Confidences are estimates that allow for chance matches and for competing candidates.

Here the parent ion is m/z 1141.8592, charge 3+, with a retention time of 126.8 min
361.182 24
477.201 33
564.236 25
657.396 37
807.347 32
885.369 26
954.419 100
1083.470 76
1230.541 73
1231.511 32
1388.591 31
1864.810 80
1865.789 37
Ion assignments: 361.182: y3, 807.347: y7, 954.419: y8, 1083.470: y9, 1230.541: y10, 1388.591: y12, 1864.810: y16, 657.396: b6-18, 477.201: int(PSYE)
Top hit: TLLSFLPDNNMAELPSYESAFEFETTDADR
Certainty: 60%
Runners-up: none of these - 40%

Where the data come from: The analysed material came from Microbacterium sp. Sample conditions: strain: HG3. Enzyme: trypsin. What were the spectra measured on? Q Exactive HF.